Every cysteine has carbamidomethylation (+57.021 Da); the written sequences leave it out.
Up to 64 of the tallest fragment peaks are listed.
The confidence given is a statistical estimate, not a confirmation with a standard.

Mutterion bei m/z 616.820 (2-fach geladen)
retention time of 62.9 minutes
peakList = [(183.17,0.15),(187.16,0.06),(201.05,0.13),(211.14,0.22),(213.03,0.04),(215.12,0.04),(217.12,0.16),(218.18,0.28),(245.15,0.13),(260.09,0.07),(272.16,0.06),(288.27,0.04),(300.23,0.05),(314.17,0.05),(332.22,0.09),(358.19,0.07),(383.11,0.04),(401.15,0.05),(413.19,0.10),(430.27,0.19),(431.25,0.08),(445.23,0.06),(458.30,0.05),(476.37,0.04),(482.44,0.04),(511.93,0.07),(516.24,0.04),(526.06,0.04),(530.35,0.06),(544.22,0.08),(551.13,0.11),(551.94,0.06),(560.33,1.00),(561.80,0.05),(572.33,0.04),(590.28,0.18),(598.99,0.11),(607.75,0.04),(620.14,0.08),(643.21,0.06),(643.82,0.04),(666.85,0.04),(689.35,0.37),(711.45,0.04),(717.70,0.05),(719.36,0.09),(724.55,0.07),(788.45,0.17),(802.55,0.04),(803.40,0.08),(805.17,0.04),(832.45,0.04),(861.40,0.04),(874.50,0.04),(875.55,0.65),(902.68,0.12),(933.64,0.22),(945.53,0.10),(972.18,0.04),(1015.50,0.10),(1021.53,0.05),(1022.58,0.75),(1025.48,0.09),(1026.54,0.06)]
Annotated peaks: y2 at 218.18 | y4 at 430.27 | y5 at 590.28 | y6 at 689.35 | y7 at 788.45 | y8 at 875.55 | y9 at 1022.58 | y9(2+) at 511.93 | y10(2+) at 560.33 | b2 at 211.14 | b3 at 358.19 | b4 at 445.23 | b5 at 544.22 | b7 at 803.40 | b9 at 1015.50 | y2-NH3 at 201.05 | y4-NH3 at 413.19 | y5-H2O at 572.33 | a2 at 183.17 | y4 13C at 431.25
Match: LPFSVVCPDAK - 99%
Chemical formula: C56H89N13O16S
Bond coverage: 8 of 10
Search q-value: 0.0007
Protein match: Progranulin (Grn, P28798)
Residues: 201-211
Neutral mass: 1231.625 Da
Termini: one end was not made by the enzyme
Order not fixed by the main ion series: P8-D9, A10-K11

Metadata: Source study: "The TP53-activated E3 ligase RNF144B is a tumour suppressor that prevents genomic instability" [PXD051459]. Sample organism: Mus musculus. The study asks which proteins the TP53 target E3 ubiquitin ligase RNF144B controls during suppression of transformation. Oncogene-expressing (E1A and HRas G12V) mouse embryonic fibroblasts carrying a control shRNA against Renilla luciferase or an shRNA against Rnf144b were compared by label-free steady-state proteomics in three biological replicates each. Sample conditions: material: oncogene-expressing (E1A, HRas G12V) mouse embryonic fibroblasts; genotype: control shRNA (Renilla); medium: DMEM with 10% FBS. The peptides come from proteins digested with trypsin. Data were collected with HCD fragmentation on Orbitrap Eclipse. Fragment masses are of low resolution, good to about 0.5 m/z.